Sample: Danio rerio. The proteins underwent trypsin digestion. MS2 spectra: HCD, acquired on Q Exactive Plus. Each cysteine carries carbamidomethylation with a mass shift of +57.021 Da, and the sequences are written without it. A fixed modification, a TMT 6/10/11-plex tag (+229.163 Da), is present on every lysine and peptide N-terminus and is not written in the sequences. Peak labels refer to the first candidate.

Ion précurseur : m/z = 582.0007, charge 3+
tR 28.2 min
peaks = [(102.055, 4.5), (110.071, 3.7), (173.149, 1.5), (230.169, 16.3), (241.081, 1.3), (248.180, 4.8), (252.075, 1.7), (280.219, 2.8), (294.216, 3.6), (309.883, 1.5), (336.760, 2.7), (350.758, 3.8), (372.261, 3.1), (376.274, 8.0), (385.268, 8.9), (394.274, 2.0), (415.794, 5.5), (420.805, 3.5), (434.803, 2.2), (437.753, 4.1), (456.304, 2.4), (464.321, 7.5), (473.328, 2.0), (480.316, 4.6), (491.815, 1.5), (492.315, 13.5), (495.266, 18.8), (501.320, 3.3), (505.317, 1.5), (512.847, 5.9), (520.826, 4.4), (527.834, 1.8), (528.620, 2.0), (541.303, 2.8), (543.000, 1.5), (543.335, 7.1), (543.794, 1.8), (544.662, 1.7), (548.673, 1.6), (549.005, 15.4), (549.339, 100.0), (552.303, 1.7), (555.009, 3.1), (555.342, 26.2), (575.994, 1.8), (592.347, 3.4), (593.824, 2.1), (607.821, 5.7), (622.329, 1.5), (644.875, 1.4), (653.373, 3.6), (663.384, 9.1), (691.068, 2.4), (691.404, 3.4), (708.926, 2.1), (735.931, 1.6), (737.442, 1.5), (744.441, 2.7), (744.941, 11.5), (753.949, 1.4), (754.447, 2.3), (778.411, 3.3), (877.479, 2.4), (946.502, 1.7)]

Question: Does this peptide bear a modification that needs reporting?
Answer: Modified: yes (phosphorylation on S3).

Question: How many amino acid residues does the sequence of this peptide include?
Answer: 9 residues in total.

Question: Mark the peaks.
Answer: imm. E (102.055) | tag ion (230.169) | b1++ (294.216) | b2++ (350.758) | y1 (376.274) | b3-H3PO4++ (385.268) | b4-H3PO4++ (434.803) | b5-H3PO4++ (492.315) | y2 (505.317) | b6-H3PO4++ (527.834) | b5++ (541.303) | parent-H3PO4+++ (549.339) | parent-H2O+++ (575.994) | y3 (592.347) | y4 (663.384) | y5 (778.411) | y6 (877.479) | y7-H3PO4 (946.502)

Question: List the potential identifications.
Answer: KLS[+79.9663]VDASEK
Certainty: 99%

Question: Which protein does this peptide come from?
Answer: Ankyrin repeat domain-containing protein SOWAHD (sowahd, A0A8M9QL15), residues 101 to 109.

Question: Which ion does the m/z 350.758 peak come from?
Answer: At m/z 350.758: b2++, corresponding to the first 2 residues (KL), charge 2+.